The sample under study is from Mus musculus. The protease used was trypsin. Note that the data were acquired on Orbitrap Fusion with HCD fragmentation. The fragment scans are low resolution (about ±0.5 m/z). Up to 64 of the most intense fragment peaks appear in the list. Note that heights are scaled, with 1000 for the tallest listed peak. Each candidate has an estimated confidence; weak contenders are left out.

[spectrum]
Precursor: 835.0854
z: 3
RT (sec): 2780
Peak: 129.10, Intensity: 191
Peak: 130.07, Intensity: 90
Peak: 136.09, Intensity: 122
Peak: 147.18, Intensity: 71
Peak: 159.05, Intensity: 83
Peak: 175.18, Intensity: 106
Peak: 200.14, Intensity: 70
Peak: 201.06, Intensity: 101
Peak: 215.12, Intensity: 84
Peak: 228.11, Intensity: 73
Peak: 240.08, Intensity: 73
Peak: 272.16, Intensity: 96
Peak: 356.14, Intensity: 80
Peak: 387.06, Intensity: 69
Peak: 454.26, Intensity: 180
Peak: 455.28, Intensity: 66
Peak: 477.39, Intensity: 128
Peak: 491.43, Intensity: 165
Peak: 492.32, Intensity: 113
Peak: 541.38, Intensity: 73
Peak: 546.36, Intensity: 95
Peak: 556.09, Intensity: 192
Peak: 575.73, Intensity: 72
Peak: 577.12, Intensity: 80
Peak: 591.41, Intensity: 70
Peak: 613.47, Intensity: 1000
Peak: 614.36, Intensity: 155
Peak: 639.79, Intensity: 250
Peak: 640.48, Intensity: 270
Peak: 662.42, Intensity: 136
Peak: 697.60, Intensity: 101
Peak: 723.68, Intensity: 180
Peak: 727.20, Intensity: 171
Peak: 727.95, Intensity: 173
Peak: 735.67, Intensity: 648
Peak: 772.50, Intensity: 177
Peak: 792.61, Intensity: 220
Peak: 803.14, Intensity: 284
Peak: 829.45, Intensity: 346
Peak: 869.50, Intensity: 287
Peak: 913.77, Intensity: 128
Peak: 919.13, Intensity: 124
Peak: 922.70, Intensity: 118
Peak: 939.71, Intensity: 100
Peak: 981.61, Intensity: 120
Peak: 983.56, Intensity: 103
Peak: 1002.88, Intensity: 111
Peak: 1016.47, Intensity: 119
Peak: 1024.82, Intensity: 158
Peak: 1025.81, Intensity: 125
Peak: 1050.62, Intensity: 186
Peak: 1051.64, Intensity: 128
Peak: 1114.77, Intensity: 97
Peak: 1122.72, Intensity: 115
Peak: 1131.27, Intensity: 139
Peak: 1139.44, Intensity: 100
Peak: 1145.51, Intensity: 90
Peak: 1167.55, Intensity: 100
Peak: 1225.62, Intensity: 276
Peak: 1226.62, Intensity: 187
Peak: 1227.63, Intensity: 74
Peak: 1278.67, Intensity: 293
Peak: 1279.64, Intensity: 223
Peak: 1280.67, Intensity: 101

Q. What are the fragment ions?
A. 129.10 (y1-H2O+), 136.09 (Imm-Y), 147.18 (y1+), 215.12 (a2+), 491.43 (b8++), 546.36 (y4+), 556.09 (b9++), 591.41 (y9++), 613.47 (b10++), 639.79 (y10++), 697.60 (y11++), 772.50 (y6+), 829.45 (precursor-H2O+++), 869.50 (y7-H2O+), 981.61 (b8+), 1050.62 (y8+), 1051.64 (y8+ iso1), 1131.27 (y18++), 1225.62 (b10+), 1226.62 (b10+ iso1), 1278.67 (y10+), 1279.64 (y10+ iso1)

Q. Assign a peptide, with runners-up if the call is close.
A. LEQFRVAHEDPMYDIIRENK
How sure: 99%

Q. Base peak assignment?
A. The signal at m/z 613.47 corresponds to b10++, namely the first 10 residues (LEQFRVAHED), charge 2+.